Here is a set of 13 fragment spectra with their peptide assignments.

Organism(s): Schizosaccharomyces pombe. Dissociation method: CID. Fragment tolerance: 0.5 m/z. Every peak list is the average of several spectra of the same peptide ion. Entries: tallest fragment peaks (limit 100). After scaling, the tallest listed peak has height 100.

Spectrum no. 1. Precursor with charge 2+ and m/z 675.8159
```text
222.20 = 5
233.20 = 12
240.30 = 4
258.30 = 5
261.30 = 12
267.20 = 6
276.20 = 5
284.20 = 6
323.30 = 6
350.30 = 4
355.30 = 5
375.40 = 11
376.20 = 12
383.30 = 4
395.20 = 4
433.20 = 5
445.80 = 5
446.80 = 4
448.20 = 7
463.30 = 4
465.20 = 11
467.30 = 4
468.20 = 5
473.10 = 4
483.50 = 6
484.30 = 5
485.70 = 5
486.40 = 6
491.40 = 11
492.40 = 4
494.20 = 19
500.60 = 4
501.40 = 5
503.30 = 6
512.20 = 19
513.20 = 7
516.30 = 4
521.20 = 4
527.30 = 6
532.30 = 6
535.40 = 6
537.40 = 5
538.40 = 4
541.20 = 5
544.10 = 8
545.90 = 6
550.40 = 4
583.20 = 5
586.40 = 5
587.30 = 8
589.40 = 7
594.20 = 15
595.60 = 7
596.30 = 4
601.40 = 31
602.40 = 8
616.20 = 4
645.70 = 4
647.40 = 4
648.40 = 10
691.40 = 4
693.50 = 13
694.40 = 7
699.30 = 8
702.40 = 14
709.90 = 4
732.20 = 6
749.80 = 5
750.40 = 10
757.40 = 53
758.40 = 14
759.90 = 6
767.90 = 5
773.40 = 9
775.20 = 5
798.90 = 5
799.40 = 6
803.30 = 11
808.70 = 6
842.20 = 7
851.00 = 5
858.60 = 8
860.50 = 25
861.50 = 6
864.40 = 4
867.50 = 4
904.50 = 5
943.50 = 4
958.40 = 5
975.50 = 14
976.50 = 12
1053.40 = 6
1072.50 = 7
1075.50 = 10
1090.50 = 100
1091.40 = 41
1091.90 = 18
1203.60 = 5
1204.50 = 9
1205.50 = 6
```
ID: FLDDCVGPEVEK (prob. 0.99)
Interpreted peaks: a2 = 233.20, y2-H2O = 258.30, b2 = 261.30, y2 = 276.20, y3 = 375.40, b3 = 376.20, a4 = 463.30, y4-H2O = 486.40, b4 = 491.40, b4+i = 492.40, b5 = 594.20, y5 = 601.40, b6 = 693.50, b6+i = 694.40, b7 = 750.40, y7 = 757.40, y7+i = 758.40, y8 = 860.50, y8+i = 861.50, y9 = 975.50, y10-H2O = 1072.50, b10 = 1075.50, y10 = 1090.50, y10+i = 1091.40, y11 = 1203.60, b11 = 1204.50, b11+i = 1205.50

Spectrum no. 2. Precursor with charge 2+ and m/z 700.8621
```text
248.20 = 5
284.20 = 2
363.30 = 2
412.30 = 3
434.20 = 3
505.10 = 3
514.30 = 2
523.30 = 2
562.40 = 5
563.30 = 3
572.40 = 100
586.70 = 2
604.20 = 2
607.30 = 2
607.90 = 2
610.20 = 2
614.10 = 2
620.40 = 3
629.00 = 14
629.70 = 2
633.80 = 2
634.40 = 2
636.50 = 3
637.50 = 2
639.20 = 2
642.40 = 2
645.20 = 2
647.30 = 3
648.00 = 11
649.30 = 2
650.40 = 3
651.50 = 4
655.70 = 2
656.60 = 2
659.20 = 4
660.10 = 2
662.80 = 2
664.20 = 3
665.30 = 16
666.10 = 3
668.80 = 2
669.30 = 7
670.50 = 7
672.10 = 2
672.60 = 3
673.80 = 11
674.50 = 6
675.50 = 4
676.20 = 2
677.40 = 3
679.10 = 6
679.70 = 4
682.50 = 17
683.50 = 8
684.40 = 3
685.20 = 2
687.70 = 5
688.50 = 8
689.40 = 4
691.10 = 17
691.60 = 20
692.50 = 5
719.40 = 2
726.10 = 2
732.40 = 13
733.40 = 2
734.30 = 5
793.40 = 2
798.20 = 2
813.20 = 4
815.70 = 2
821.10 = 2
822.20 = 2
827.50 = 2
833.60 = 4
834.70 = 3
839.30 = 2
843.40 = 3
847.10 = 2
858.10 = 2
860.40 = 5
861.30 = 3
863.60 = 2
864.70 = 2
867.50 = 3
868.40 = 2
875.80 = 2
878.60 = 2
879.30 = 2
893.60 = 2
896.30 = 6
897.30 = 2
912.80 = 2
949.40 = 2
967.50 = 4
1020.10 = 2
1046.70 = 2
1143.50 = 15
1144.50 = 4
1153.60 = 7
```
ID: GSLPWQGLQADTK (prob. 0.99)
Interpreted peaks: y2 = 248.20, y3 = 363.30, y4 = 434.20, y5 = 562.40, y10^2 = 572.40, y11^2 = 629.00, b6 = 669.30, precursor-H2O^2 = 691.60, y7 = 732.40, y7+i = 733.40, y8-NH3 = 843.40, y8 = 860.40, y8+i = 861.30, b9 = 967.50, y10 = 1143.50, y10+i = 1144.50, b11 = 1153.60

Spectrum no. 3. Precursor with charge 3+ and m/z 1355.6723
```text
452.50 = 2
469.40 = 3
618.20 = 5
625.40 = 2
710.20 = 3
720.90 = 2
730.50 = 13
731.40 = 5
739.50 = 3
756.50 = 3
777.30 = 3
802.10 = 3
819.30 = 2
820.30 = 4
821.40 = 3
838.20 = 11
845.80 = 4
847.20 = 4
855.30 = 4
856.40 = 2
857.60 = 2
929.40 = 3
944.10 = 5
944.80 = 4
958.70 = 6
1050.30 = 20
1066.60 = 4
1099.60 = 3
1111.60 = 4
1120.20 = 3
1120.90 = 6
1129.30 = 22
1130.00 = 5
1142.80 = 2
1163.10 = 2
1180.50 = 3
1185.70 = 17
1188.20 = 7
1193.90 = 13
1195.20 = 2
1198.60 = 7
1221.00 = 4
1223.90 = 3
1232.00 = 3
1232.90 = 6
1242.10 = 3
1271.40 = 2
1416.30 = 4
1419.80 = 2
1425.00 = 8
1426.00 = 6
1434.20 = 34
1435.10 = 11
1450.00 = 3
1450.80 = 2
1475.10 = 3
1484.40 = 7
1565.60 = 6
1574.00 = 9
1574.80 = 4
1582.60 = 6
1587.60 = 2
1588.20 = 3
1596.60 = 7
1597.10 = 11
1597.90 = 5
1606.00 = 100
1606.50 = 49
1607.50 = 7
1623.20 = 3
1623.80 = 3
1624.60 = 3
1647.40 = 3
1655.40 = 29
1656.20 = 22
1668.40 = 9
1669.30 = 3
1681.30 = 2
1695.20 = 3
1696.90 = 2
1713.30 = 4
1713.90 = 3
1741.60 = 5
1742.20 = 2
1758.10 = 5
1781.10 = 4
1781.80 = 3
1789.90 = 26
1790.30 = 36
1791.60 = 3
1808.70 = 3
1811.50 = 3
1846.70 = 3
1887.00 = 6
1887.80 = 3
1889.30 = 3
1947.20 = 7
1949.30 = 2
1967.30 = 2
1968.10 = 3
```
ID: GLTTNPGDVPM[Oxidation]VPTWIIGTPDGNEHGSYLALDLGGTNLR (prob. 0.99)
Interpreted peaks: y7 = 730.50, y7+i = 731.40, b8 = 756.50, y9 = 958.70, y20^2 = 1050.30, b11 = 1099.60, y22^2 = 1129.30, y11 = 1142.80, y23^2 = 1185.70, y34^3 = 1193.90, b12 = 1198.60, y24^2 = 1242.10, y27^2 = 1434.20, y14 = 1450.00, y14+i = 1450.80, y30-H2O^2 = 1597.10, y30^2 = 1606.00, y31^2 = 1655.40, b32^2 = 1668.40, y33^2 = 1741.60, y34^2 = 1790.30, y18 = 1887.00, y18+i = 1887.80

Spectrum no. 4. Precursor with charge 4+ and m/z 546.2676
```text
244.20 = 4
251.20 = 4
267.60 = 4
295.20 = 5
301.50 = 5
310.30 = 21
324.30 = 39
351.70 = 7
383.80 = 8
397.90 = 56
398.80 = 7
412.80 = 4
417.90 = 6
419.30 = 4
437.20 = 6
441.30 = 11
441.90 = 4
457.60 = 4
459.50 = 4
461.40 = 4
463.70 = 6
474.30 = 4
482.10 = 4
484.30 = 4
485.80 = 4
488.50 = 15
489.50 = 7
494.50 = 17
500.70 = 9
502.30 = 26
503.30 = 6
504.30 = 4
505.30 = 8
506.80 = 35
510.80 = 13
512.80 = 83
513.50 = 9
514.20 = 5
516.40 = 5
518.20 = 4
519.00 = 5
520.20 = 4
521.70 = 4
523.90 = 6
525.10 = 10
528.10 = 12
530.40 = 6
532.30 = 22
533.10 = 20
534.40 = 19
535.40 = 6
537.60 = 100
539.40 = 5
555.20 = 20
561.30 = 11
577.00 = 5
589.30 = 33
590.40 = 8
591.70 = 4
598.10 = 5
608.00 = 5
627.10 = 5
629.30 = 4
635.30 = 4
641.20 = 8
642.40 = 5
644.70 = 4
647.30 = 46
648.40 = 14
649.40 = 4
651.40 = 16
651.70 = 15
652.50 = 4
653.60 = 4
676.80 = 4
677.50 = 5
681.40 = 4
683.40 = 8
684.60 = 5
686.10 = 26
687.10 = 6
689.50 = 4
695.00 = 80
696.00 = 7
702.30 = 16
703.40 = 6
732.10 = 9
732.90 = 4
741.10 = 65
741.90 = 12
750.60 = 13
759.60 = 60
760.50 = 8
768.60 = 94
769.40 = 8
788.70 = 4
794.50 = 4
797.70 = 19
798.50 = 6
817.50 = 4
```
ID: IHGEPLFSSHM[Oxidation]LDLSEEPK (prob. 0.99)
Interpreted peaks: y2 = 244.20, b2 = 251.20, b6^2 = 324.30, b7^2 = 397.90, b4 = 437.20, b8^2 = 441.30, b13^3 = 494.50, y4 = 502.30, y4+i = 503.30, y13^3 = 512.80, b5 = 534.40, b5+i = 535.40, b15^3 = 561.30, y5 = 589.30, y5+i = 590.40, b6 = 647.30, b6+i = 648.40, y11^2 = 651.40, y12^2 = 695.00, y6 = 702.30, y6+i = 703.40, b13-H2O^2 = 732.10, b13^2 = 741.10, y13^2 = 768.60, b7 = 794.50, b14^2 = 797.70, y7 = 817.50

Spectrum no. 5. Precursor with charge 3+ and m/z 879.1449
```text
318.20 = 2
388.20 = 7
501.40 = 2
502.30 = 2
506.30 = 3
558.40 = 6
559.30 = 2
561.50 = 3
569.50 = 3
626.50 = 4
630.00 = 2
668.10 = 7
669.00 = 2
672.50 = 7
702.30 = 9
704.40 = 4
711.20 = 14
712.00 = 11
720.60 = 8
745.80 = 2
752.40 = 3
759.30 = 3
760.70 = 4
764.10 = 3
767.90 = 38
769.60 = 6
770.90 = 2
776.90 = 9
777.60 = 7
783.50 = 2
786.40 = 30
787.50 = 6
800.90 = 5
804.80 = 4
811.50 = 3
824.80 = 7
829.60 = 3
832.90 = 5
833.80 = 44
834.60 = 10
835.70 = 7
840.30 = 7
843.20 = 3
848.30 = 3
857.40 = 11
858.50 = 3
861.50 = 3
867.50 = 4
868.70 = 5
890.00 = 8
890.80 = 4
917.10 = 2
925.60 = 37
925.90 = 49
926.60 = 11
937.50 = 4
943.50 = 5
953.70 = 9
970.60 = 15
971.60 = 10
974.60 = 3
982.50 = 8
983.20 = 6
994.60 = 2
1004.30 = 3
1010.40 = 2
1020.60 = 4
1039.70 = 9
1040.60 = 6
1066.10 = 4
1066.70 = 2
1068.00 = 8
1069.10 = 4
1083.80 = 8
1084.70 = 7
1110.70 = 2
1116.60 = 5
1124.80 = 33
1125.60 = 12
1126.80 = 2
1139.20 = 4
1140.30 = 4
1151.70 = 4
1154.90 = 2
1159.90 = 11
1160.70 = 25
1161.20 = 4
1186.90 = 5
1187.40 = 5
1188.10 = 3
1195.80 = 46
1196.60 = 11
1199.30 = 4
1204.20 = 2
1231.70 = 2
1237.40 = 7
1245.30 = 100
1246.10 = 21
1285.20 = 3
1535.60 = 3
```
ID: DYIASHGGHTVITSILIANNGIAAVK (prob. 0.99)
Interpreted peaks: y4 = 388.20, y5 = 501.40, y6 = 558.40, y6+i = 559.30, y7 = 672.50, b14-H2O^2 = 711.20, b14^2 = 720.60, b15-H2O^2 or b23-H2O^3 = 767.90, b15^2 = 776.90, y8 = 786.40, y8+i = 787.50, b16^2 = 833.80, y9 = 857.40, y9+i = 858.50, b17^2 = 890.00, b18^2 = 925.90, y10 = 970.60, y10+i = 971.60, b19^2 = 982.50, b20^2 = 1039.70, b21^2 = 1068.00, b22^2 = 1124.80, b23^2 = 1159.90, b24^2 = 1195.80, b25^2 = 1245.30

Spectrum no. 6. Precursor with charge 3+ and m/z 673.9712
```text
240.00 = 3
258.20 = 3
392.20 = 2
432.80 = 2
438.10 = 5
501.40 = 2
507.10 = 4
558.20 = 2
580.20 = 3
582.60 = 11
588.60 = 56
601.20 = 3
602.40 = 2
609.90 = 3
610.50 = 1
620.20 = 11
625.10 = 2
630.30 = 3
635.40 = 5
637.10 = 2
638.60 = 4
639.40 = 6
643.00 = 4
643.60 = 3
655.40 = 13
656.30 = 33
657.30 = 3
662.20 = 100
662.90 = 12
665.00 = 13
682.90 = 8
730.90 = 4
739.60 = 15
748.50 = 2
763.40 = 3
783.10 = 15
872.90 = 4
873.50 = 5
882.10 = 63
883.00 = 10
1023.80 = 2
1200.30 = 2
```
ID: EQPTSLKEENTQEDDEK (prob. 0.99)
Interpreted peaks: y7^2 = 432.80, y15^3 = 588.60, y10-H2O^2 = 609.90, b11-H2O^2 = 620.20, y5 = 635.40, b6-NH3 = 639.40, b6 = 656.30, b6+i = 657.30, y11^2 = 682.90, y12^2 = 739.60, y6 = 763.40, y13^2 = 783.10, y15^2 = 882.10

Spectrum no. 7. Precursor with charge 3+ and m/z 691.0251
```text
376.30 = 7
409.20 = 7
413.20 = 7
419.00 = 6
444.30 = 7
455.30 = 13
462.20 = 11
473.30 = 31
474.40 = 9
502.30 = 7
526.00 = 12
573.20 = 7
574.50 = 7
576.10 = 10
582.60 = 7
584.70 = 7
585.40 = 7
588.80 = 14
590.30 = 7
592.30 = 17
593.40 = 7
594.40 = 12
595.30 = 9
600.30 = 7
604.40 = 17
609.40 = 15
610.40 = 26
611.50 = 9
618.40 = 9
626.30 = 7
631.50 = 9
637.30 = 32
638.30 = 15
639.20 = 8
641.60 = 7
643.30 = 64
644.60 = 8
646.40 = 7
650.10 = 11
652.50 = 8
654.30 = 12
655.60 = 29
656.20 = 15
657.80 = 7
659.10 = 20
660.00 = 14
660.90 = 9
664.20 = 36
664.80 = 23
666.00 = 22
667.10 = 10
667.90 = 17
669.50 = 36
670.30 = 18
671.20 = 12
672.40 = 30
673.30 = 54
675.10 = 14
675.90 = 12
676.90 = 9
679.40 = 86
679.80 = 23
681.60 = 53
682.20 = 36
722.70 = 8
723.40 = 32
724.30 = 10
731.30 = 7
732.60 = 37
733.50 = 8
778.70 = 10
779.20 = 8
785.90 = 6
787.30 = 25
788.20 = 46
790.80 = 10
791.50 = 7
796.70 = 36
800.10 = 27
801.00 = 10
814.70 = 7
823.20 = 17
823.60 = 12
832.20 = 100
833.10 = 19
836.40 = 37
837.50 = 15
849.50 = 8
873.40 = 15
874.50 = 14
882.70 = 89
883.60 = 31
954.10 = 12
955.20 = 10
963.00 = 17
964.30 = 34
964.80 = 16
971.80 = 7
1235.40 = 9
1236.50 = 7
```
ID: GSYTAQFEHTIILHPTQK (prob. 0.99)
Interpreted peaks: y3 = 376.30, b4 = 409.20, y7^2 = 419.00, y4-H2O = 455.30, b5-H2O = 462.20, y4 = 473.30, y4+i = 474.40, b9-H2O^2 = 502.30, y9^2 = 526.00, y10-H2O^2 = 585.40, b6-H2O = 590.30, y5-H2O = 592.30, y10^2 = 594.40, y5 = 610.40, y5+i = 611.50, b11^2 = 618.40, y16^3 = 643.30, y11^2 = 659.10, y17^3 = 672.40, b12^2 = 675.10, y6 = 723.40, y6+i = 724.30, b13^2 = 731.30, y12^2 = 732.60, y13^2 = 796.70, b14^2 = 800.10, y14^2 = 832.20, y7 = 836.40, y7+i = 837.50, y15^2 = 882.70, b17^2 = 963.00, y16^2 = 964.30, b11 = 1235.40, b11+i = 1236.50

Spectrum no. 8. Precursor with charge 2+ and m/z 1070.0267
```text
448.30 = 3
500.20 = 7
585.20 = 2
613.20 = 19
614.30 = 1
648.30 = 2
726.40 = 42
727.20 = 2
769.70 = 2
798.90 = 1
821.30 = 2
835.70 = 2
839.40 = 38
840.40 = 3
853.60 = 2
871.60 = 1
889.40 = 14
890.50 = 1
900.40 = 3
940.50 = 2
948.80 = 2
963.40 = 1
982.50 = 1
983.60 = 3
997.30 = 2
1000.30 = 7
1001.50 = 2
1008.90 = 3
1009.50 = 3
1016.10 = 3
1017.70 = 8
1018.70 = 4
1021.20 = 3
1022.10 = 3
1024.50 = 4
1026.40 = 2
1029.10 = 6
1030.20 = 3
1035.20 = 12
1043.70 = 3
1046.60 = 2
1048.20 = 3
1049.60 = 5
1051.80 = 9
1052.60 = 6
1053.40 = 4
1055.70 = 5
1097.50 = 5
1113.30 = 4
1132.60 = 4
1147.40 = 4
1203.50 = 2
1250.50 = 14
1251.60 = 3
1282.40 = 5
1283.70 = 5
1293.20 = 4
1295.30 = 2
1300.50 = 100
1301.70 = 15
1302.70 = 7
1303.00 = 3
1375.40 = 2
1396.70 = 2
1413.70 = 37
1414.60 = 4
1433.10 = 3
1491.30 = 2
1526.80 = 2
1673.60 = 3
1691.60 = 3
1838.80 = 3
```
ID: C[Pyro-carbamidomethyl]GLGELILPANEPGSSIM[Oxidation]PGK (prob. 0.99)
Interpreted peaks: y4 = 448.30, b5 = 500.20, a6 = 585.20, b6 = 613.20, b6+i = 614.30, y6 = 648.30, b7 = 726.40, b8-H2O = 821.30, b8 = 839.40, b8+i = 840.40, y9 = 889.40, y9+i = 890.50, y11 = 1132.60, y12 = 1203.50, b12 = 1250.50, b12+i = 1251.60, y13 = 1300.50, y13+i = 1301.70, y14-NH3 = 1396.70, y14 = 1413.70, y14+i = 1414.60, y15 = 1526.80, b18 = 1838.80

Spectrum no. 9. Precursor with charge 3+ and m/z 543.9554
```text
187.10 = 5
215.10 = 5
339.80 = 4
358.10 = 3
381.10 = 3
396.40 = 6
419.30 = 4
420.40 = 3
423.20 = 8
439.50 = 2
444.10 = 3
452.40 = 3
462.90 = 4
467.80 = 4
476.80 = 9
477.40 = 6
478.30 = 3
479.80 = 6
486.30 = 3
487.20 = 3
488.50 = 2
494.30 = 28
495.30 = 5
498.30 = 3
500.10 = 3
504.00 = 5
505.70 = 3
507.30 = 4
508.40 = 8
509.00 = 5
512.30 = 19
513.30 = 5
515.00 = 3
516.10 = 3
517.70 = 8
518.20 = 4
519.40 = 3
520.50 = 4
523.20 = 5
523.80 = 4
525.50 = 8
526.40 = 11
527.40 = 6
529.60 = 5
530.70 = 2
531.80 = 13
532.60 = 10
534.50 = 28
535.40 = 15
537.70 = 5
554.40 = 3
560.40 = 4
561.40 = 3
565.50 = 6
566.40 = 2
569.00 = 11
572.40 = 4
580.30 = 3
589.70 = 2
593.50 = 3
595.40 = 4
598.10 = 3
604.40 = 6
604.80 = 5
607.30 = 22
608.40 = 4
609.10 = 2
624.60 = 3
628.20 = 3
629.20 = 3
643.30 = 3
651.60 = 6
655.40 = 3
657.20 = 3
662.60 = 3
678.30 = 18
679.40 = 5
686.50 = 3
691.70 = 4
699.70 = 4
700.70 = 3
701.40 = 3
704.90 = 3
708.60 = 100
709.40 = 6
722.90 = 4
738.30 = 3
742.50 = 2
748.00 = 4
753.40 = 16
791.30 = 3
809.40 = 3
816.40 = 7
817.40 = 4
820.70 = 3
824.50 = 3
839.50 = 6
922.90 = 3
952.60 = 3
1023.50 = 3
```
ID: DVNDKPGLLALAM[Oxidation]EK (prob. 0.99)
Interpreted peaks: b2 = 215.10, y3 = 423.20, b9^2 = 476.80, y4 = 494.30, y4+i = 495.30, b10^2 = 512.30, b11^2 = 569.00, b5 = 572.40, y5 = 607.30, y5+i = 608.40, y6 = 678.30, y6+i = 679.40, y13^2 = 708.60, b8 = 839.50, b9 = 952.60, b10 = 1023.50

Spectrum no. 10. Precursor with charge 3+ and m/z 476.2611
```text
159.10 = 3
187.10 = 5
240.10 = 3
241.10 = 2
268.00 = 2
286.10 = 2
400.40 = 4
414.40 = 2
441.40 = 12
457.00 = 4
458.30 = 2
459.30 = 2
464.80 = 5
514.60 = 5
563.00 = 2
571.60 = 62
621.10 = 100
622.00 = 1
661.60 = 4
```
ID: DAVNDLALHFLAK (prob. 0.90)
Interpreted peaks: a2 = 159.10, b2 = 187.10, y11^3 = 414.40, y8^2 = 457.00, y9^2 = 514.60, y10^2 = 571.60, y11^2 = 621.10

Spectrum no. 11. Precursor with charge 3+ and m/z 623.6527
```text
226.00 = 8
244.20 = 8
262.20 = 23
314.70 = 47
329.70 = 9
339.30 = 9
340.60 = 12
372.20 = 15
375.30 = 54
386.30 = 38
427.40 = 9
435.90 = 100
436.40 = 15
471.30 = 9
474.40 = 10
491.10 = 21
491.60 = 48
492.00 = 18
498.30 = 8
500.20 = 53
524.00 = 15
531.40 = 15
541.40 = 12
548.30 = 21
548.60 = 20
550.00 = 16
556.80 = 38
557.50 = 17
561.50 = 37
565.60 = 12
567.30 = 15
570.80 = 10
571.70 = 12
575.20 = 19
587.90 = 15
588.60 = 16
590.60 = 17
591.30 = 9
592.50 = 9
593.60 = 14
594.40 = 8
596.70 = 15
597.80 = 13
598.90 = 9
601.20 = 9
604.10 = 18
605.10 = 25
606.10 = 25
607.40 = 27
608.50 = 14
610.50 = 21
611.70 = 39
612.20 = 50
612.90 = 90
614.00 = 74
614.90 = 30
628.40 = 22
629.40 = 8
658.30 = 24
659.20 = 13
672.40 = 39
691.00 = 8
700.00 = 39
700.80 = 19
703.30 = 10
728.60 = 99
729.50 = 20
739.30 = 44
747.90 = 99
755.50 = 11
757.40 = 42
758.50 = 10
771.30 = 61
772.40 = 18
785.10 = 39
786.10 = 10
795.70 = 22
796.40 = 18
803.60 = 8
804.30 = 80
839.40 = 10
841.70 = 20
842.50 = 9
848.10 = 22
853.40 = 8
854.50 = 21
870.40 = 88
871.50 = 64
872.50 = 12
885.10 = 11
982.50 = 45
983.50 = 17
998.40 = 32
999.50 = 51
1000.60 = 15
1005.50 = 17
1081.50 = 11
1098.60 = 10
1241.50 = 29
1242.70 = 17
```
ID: HVFNC[Carbamidomethyl]LVQNEPGVLSR (prob. 0.99)
Interpreted peaks: y2 = 262.20, y6^2 = 314.70, b5^2 = 329.70, y3 = 375.30, b6^2 = 386.30, b7^2 = 435.90, y8^2 = 436.40, y4 = 474.40, b4 = 498.30, y9^2 or b8^2 = 500.20, y5 = 531.40, y10^2 = 550.00, b9^2 = 556.80, y6 = 628.40, y6+i = 629.40, b5 = 658.30, b5+i = 659.20, b13^2 = 747.90, y7 = 757.40, y7+i = 758.50, b6 = 771.30, b6+i = 772.40, b14^2 = 804.30, b15^2 = 848.10, b7-NH3 or y8-H2O = 853.40, b7 = 870.40, b8 = 998.40, y9 = 999.50, y9+i = 1000.60, y10 = 1098.60, b10 = 1241.50, b10+i = 1242.70

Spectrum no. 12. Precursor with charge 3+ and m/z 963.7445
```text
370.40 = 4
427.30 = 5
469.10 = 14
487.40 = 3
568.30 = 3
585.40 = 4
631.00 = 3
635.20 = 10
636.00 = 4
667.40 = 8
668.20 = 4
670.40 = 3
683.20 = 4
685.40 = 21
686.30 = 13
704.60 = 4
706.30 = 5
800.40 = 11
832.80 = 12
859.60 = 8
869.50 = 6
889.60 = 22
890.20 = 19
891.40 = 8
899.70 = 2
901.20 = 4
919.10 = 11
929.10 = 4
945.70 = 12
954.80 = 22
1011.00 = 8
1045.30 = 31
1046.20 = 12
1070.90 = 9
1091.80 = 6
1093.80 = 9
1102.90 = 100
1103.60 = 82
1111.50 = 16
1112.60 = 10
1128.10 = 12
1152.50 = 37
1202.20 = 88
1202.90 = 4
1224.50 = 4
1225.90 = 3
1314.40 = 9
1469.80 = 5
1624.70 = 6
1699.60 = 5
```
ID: GGSWVVVDPTINEDQM[Oxidation]EM[Oxidation]YADEESR (prob. 0.90)
Interpreted peaks: b5-H2O = 469.10, b5 = 487.40, b6-H2O = 568.30, y5 = 635.20, b7-H2O = 667.40, b7 = 685.40, y6 = 706.30, b8 = 800.40, y13^2 = 832.80, y14^2 = 889.60, b18^2 = 1011.00, y17^2 = 1045.30, y18^2 = 1102.90, b11 = 1111.50, b11+i = 1112.60, b20^2 = 1128.10, y19^2 = 1152.50, y20^2 = 1202.20, b23^2 = 1314.40, b14 = 1469.80

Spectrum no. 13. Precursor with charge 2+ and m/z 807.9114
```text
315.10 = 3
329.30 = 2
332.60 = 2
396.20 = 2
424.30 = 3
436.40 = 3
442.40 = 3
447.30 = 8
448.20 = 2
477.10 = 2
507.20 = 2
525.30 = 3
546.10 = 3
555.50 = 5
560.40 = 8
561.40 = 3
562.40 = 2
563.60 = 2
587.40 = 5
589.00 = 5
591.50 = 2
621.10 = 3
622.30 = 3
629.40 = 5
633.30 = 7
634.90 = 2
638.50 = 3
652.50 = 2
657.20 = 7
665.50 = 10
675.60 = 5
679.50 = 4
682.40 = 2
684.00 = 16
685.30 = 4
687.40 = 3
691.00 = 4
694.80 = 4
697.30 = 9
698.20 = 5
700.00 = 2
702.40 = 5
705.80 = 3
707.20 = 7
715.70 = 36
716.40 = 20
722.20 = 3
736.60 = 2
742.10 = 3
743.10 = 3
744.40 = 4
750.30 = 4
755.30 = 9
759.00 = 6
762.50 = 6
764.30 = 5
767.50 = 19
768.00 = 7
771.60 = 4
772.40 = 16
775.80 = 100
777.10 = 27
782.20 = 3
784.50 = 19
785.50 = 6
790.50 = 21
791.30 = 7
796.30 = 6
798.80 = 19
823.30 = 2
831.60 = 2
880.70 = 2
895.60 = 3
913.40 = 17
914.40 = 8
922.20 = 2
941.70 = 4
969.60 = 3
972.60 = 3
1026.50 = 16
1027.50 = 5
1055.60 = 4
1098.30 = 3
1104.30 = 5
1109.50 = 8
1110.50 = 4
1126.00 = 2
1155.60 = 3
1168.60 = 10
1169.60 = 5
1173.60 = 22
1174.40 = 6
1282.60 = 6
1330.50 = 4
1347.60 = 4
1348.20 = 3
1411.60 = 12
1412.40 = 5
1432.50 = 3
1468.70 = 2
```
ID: AITGVM[Oxidation]IESHLNEGK (prob. 0.99)
Interpreted peaks: b5-H2O = 424.30, b5 = 442.40, y4 = 447.30, y4+i = 448.20, y5 = 560.40, y12^2 = 665.50, y6 = 697.30, y6+i = 698.20, b7 = 702.40, y13^2 = 715.70, y7-NH3 = 767.50, y14^2 = 772.40, y7 = 784.50, y7+i = 785.50, precursor-H2O^2 = 798.80, y8 = 913.40, y8+i = 914.40, y9 = 1026.50, b10 = 1055.60, y10-H2O = 1155.60, b11 = 1168.60, b11+i = 1169.60, y10 = 1173.60, y10+i = 1174.40, b12 = 1282.60, b13 = 1411.60, b13+i = 1412.40, b14 = 1468.70